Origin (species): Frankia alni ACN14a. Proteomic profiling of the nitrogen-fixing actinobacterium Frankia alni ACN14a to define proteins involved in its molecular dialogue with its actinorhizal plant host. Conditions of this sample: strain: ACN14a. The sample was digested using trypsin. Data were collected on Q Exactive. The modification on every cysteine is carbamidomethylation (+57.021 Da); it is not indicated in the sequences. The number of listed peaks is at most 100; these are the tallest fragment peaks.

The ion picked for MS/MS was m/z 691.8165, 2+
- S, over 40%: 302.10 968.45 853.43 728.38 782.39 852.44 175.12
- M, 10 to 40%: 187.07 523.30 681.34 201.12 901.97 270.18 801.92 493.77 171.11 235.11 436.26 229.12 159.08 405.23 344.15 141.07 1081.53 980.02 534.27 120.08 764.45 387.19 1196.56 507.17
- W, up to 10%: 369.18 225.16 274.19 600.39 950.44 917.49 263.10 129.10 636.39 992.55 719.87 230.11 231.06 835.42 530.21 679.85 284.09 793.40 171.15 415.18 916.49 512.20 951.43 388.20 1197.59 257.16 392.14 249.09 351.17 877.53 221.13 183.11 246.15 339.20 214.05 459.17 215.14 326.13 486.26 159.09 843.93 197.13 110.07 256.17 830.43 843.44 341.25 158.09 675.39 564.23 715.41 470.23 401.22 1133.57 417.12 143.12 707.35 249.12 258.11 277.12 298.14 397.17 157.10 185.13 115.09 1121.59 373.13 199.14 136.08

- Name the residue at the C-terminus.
  It is arginine (R).

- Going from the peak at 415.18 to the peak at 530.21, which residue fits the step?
  The spacing comes out at 115.03. That corresponds to aspartate (D), residue mass 115.03.

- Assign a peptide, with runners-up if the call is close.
  ADDLDATFEMVR
Match confidence: very high, 99%
Not ruled out: none in contention

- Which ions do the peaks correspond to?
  {"imm. F": 120.08, "y1-17": 158.09, "a2": 159.08, "y1": 175.12, "b2": 187.07, "internal-DL-28": 201.12, "internal-TF-28": 221.13, "internal-DL": 229.12, "internal-DD": 231.06, "internal-TF": 249.12, "y2-17": 257.16, "y2": 274.19, "internal-FE": 277.12, "b3-18": 284.09, "b3": 302.10, "internal-DDL": 344.15, "a4": 387.19, "y3-17": 388.20, "b4-18": 397.17, "y3": 405.23, "b4": 415.18, "internal-DDLD": 459.17, "b5-18": 512.20, "b5": 530.21, "y4": 534.27, "y5": 681.34, "y6": 782.39, "y7-18": 835.42, "y7": 853.43, "y8-18": 950.44, "y8-17": 951.43, "y8": 968.45, "y9": 1081.53, "y10": 1196.56}
Likely interfering peptide: DFEDIQIPPGPR, charge 2, m/z 692.35; its peaks: b2 263.10, b3 392.14, b4 507.17, y5 523.30, y8 877.53, y9 992.55, y10 1121.59